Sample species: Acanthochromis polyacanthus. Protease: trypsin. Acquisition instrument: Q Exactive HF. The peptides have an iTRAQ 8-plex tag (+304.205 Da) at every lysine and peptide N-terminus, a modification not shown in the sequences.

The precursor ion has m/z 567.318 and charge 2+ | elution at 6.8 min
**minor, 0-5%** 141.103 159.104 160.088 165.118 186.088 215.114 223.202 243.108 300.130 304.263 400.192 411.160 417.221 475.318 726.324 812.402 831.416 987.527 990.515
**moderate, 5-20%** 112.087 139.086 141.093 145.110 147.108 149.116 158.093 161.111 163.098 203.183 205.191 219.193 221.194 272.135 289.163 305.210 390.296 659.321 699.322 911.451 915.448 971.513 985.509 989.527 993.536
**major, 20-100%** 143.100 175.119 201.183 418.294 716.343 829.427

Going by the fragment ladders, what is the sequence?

Precursor: m/z 567.318; charge: 2+; neutral mass: 1132.621 Da.

y ladder, starting at 19.018 for water plus a proton, read from the C-terminus:
y1 175.119: +156.101 = R
y 289.163: +114.044 = perhaps N, or G + G
y 417.221: +128.058 = Q
y 659.321: +242.100 = maybe N + Q; order not shown
y 716.343: +57.022 = G
Between the last y ion and the whole peptide (MH+): 417.29 = L/I with the terminal +304.21

Here is the b series, read from the N-terminus and starting from a proton (1.007):
b1 418.294: +417.287 = L/I with the terminal +304.21
b2 475.318: +57.024 = G

That gives LG<242.100>Q<114.044>R; these steps do not settle the rest. Leu and Ile weigh the same, so both are written L.

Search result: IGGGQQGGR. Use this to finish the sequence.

- GGQ: calculated 242.102, observed 242.100
- GG: calculated 114.043, observed 114.044
Peptide mass: 1132.626 Da (calculated).

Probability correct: 98%
Labelled peaks:
mz,ion
716.34,y8
418.29,b1
175.12,y1
305.21,whole tag
158.09,y1-NH3
112.09,immonium R-NH3
659.32,y7
699.32,y8-NH3
272.14,y3-NH3
289.16,y3
400.19,y4-NH3
417.22,y4
475.32,b2
300.13,int. GGGQ
243.11,int. GGQ
215.11,y2-NH3